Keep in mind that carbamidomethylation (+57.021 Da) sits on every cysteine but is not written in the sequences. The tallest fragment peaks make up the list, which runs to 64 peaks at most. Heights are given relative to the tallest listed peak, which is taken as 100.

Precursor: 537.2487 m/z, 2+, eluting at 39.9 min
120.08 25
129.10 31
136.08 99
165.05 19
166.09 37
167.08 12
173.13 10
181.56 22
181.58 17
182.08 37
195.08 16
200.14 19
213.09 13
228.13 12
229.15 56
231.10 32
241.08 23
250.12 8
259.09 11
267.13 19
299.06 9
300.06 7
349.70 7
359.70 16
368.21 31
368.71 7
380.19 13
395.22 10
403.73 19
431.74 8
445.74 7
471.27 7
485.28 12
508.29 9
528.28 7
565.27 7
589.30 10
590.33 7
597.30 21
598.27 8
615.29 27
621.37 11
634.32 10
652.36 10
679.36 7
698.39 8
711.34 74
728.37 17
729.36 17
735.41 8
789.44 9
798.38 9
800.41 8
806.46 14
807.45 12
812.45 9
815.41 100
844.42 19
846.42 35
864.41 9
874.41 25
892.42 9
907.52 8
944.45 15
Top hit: EESLRNYY
Confidence: almost certain
Modified residues: none
Monoisotopic mass: 1072.4825 Da
Precursor mass error: +0.3 ppm
Bond coverage: 6 of 7
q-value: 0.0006
Protein match: Heterogeneous nuclear ribonucleoproteins A2/B1 (HNRNPA2B1, P22626)
Precursor neutral mass: 1072.483 Da
Peak assignments: 182.08 [y1], 615.29 [y4], 728.37 [y5], 815.41 [y6], 944.45 [y7], 259.09 [b2], 729.36 [b6], 892.42 [b7], 598.27 [y4-NH3], 798.38 [y6-NH3], 241.08 [b2-H2O], 597.30 [b5-H2O], 711.34 [b6-H2O], 874.41 [b7-H2O], 231.10 [a2], 471.27 [int. SLRN], 136.08 [imm. Y]

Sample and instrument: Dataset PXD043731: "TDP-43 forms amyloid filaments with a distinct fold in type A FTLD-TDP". The material is from Homo sapiens. The sample was digested using chymotrypsin. Tandem mass spectra were obtained on Orbitrap Eclipse by means of HCD fragmentation.